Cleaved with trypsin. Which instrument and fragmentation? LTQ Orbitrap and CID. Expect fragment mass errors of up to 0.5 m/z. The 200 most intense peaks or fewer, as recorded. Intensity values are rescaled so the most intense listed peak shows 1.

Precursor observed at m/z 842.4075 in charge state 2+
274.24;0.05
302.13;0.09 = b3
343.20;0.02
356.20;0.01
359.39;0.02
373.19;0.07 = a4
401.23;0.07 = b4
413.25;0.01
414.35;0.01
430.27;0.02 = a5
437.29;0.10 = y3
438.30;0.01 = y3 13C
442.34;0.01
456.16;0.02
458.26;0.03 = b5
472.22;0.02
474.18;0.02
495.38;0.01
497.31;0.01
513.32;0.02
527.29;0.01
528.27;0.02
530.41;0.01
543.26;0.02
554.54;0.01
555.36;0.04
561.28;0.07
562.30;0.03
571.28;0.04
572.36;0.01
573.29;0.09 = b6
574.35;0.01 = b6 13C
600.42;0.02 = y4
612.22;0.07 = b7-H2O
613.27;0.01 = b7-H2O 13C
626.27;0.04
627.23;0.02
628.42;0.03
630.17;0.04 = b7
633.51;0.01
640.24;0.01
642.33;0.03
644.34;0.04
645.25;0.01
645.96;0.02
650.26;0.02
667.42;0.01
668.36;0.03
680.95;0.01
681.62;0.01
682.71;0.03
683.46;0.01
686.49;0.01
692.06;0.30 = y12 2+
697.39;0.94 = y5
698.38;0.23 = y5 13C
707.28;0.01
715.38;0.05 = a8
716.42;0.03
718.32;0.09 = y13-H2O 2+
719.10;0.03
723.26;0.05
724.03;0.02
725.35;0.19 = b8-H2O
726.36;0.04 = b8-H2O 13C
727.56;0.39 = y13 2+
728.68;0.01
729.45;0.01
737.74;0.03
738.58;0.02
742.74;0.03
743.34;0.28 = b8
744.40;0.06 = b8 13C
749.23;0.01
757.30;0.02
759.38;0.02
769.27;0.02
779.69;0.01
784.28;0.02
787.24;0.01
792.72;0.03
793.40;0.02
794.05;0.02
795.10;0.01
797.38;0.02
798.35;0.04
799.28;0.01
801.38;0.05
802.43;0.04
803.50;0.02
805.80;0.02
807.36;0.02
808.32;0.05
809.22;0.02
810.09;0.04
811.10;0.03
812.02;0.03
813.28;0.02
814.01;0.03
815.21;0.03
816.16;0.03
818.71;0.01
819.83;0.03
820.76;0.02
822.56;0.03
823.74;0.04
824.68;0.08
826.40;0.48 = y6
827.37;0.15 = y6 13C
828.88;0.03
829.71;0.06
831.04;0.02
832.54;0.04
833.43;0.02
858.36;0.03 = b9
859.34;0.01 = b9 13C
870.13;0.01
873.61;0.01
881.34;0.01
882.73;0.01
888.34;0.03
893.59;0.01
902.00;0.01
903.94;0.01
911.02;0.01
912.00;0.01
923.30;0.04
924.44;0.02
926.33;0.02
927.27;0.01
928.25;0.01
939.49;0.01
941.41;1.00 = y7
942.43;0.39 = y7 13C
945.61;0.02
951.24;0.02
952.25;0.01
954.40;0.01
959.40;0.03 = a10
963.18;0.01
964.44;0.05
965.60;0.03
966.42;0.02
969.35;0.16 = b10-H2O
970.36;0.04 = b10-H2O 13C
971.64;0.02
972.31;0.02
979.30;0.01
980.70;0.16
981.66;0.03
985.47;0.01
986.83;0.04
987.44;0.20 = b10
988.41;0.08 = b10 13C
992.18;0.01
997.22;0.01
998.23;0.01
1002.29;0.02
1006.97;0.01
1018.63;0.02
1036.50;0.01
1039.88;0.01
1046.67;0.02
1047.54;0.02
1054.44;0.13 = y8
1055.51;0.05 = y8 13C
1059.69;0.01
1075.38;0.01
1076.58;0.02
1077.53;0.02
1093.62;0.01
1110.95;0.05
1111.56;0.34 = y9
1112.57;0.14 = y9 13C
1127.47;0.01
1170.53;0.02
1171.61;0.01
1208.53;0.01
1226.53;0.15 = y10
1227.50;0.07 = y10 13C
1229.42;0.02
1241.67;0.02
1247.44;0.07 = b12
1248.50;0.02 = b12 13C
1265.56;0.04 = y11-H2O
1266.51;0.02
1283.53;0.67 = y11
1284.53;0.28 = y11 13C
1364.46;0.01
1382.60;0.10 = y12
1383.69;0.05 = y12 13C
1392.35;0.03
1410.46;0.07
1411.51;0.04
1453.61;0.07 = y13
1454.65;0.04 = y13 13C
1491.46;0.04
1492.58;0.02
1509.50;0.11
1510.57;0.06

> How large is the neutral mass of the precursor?
A neutral mass of 1682.800 Da follows from (m/z − 1.00728) × 2.

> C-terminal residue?
Arginine, symbol R.

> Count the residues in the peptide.
15 residues in total.

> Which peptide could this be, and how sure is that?
#1 VMAVGDGIDEPYYVR, secure

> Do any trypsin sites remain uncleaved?
Missed sites: 0.

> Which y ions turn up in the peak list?
y3, y4, y5, y6, y7, y8, y9, y10, y11, y12 and y13.

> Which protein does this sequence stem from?
Uncharacterized protein (KIW84_051073, A0A9D5ADD6, Pisum sativum), residues 180 to 194.